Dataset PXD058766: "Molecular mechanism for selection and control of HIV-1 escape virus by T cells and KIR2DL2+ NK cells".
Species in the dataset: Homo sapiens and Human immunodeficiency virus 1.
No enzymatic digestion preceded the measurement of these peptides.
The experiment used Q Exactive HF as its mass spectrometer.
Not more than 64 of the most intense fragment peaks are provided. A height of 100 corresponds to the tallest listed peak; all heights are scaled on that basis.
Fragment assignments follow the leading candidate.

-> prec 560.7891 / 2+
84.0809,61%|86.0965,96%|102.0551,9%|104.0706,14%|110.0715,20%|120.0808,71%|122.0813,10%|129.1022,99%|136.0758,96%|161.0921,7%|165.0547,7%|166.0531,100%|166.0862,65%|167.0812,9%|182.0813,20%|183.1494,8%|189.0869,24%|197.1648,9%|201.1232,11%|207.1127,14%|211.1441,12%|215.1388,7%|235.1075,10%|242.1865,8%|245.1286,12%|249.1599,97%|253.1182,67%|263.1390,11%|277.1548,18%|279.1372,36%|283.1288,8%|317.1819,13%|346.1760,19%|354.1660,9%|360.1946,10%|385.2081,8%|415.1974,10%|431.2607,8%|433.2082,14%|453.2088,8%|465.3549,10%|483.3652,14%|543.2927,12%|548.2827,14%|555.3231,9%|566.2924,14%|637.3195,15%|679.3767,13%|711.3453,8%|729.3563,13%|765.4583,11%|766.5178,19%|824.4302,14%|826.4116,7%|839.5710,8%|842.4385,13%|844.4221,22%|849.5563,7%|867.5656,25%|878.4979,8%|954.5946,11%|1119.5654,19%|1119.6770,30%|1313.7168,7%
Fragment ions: 166.0531: y1 +M(+15.99) | 279.1372: y2 +I | 844.4221: y7 | 277.1548: b2 +YI | 729.3563: b6 | 842.4385: b7 +I | 102.0551: y1-CH4SO | 215.1388: y2-CH4SO | 826.4116: y7-H2O | 711.3453: b6-H2O | 824.4302: b7-H2O | 249.1599: a2 | 453.2088: internal VDHT | 86.0965: immonium L/I | 110.0715: immonium H | 136.0758: immonium Y
Best candidate: YIVDHTIIM(+15.99)
P(correct): 99%
Other contenders: none found
Matched intensity: 39% | Bonds covered: 4 of 8 | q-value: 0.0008 | Protein's organism: Homo sapiens | Order taken from the database: Y1-I2, V3-T6
Probably co-isolated: KIKLPSVTSF [z=2] - 166.0862: y1 | 242.1865: b2 | 253.1182: y2 | 354.1660: y3 | 483.3652: b4 | 637.3195: y6 | 766.5178: b7 | 867.5656: b8 | 878.4979: y8 | 954.5946: b9